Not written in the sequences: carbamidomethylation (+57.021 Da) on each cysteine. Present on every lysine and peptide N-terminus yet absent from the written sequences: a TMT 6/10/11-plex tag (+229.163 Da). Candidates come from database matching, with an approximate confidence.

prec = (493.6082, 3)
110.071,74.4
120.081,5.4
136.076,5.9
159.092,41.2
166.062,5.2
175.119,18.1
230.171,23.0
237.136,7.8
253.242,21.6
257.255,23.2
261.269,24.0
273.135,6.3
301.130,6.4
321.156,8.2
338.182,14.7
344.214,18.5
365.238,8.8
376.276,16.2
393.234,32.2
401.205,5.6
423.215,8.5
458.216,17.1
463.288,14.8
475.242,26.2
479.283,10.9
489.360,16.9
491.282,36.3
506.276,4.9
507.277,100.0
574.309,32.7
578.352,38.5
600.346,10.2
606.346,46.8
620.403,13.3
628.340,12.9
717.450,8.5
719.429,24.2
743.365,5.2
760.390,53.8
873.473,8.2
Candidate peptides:
#1 YNVLWVHYR, 0.99
Mods: only the fixed ones | Calculated mass: 1477.8033 Da | Precursor error: -0.4 ppm | Cleavages seen: 8 of 8 | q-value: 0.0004 | Protein's organism: Mytilus galloprovincialis | Order not fixed by the main ion series: none
Identified fragments: 110.07 immonium H | 136.08 immonium Y | 159.09 immonium W | 175.12 y1 | 230.17 cleaved tag | 237.14 int VH | 273.14 int HY-CO | 301.13 int HY | 321.16 y2-NH3 | 338.18 y2 | 365.24 a1 | 393.23 b1 | 423.22 int WVH | 458.22 y3-NH3 | 475.24 y3 | 479.28 a2 | 507.28 b2 | 574.31 y4 | 578.35 a3 | 606.35 b3 | 719.43 b4 | 743.37 y5-NH3 | 760.39 y5 | 873.47 y6

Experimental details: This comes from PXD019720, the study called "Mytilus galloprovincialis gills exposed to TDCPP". Sampled organism(s): Mytilus galloprovincialis. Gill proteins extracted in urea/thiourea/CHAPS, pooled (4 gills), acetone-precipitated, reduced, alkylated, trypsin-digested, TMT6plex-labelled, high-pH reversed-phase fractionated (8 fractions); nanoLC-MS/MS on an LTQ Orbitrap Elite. Experimental condition: run type: fraction series; material: gills; mixed conditions: control, solvent control (acetone) and TDCPP 10 µg/L at 7 and 28 days; extract: high pH reversed-phase peptide fraction; fraction: fraction 8. The digest was prepared with trypsin. Spectrometer: LTQ Orbitrap Elite.